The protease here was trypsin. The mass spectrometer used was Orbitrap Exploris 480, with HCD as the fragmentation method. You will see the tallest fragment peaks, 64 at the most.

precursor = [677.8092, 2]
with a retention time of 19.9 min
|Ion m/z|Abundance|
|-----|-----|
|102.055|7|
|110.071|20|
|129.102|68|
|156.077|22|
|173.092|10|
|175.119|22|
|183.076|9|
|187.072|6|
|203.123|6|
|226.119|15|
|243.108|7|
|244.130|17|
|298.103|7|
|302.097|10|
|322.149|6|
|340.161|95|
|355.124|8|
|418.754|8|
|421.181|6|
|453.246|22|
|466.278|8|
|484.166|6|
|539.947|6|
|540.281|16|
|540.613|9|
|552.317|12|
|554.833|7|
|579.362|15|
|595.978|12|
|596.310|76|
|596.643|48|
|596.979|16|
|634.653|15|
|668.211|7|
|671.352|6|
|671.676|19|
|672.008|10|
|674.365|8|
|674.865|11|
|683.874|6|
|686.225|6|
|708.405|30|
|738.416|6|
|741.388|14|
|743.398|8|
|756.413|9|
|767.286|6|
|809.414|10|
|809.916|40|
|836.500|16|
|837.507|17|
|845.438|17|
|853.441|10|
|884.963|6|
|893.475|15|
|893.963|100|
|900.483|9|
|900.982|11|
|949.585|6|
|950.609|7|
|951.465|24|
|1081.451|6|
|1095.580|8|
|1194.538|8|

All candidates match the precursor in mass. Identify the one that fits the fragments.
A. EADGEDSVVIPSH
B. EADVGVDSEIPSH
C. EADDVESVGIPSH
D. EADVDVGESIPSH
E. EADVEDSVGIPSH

A
Number of matched b and y ions: 7 for A, 4 for B, 4 for C, 5 for D and 4 for E.

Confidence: 0.99
Ion assignments: y3+ at 340.16, y1+ at 156.08, y4+ at 453.25, Imm-H at 110.07, y5+ at 552.32, a2+ at 173.09, internal DGE at 302.10, y8+ at 853.44, b2-H2O+ at 183.08, b4-H2O+ at 355.12, b3-H2O+ at 298.10, a1+ at 102.06, y2+ at 243.11, b5-H2O+ at 484.17, y3-H2O+ at 322.15, y7+ at 738.42, b7-H2O+ at 686.23
Probably mixed in: KDPAHDEESALKEIYKR (3+), giving y1+ at 175.12, b2+ at 244.13, y3+ at 466.28, y4+ at 579.36, y5+ at 708.41, y6+ at 836.50, y7+ at 949.59